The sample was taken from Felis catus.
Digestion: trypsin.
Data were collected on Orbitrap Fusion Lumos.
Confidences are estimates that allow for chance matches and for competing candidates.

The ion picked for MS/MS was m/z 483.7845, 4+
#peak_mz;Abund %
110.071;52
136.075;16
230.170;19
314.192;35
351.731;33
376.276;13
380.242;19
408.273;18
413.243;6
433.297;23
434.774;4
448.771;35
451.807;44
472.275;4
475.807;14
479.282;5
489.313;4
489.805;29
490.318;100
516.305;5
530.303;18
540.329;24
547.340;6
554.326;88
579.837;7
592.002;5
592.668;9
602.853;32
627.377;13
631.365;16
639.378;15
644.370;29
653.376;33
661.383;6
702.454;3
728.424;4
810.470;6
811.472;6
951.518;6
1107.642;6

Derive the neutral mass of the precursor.
Using (m/z − 1.00728) × 4, the mass is 1931.109 Da.

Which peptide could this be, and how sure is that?
1. (tmt)-K(tmt)DLYEPTHGGK(tmt) (prob. 0.99)

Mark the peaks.
y3 at 490.318 | b5^2+ at 554.326 | immonium H at 110.071 | y4^2+ at 314.192 | b7^2+ at 653.376 | b2^2+ at 351.731 | b6^2+ at 602.853 | b4^2+ at 489.805 | b7-18^2+ at 644.370 | y2 at 433.297 | tag ion at 230.170 | b3^2+ at 408.273 | immonium Y at 136.075 | y4 at 627.377 | y1 at 376.276 | y6^2+ at 413.243 | b5 at 1107.642 | prec-18^4+ at 479.282 | y5 at 728.424 | b2 at 702.454